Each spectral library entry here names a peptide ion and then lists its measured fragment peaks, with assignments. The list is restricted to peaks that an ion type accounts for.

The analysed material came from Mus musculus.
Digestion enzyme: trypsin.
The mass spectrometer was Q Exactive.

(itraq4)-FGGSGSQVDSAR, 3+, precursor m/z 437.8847
101.071 139 imm Q
112.087 60 imm R-NH3
120.081 60 imm F
131.082 55 SA-CO internal
145.108 408 cleaved tag
158.093 329 y1-NH3
159.077 61 SA internal
175.071 50 DS-CO internal
175.119 847 y1
185.056 74 DS-H2O internal
187.108 45 VD-CO internal
203.066 54 DS internal
215.103 48 VD internal
216.098 64 y4-NH3 2+
229.130 210 y2-NH3
246.156 149 y2
264.182 72 a1
292.178 167 b1
315.178 42 y3-H2O
316.159 72 y3-NH3
329.170 40 y6-H2O 2+
333.188 920 y3
349.200 58 b2
406.221 361 b3
430.205 70 y4-H2O
431.187 101 y4-NH3
448.215 999 y4
465.258 138 a4
475.243 333 b4-H2O
493.253 285 b4
522.281 73 a5
532.265 183 b5-H2O
547.284 476 y5
550.275 390 b5
609.312 129 a6
619.297 334 b6-H2O
637.307 122 b6
658.316 229 y6-NH3
675.344 58 y6
747.356 49 b7-H2O
765.366 81 b7
Probability: 0.99

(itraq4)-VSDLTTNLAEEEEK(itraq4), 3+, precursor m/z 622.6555
102.055 106 imm E
145.108 347 cleaved tag
173.092 90 AE-CO internal
198.087 60 TN-H2O internal
201.087 98 AE internal
216.098 150 TN internal
231.098 44 EE-CO internal
241.082 147 EE-H2O internal
244.177 86 b1
259.092 80 EE internal
291.215 999 y1
331.209 45 b2
402.247 348 y2-H2O
420.257 475 y2
446.237 999 b3
531.289 196 y3-H2O
531.328 56 a4
549.301 312 y3
559.322 667 b4
642.360 391 b5-H2O
660.368 231 b5
678.341 343 y4
743.407 300 b6-H2O
761.418 145 b6
789.373 192 y5-H2O
807.386 382 y5
847.467 67 a7
857.448 196 b7-H2O
875.460 495 b7
878.423 373 y6
988.540 64 b8
Probability: 0.99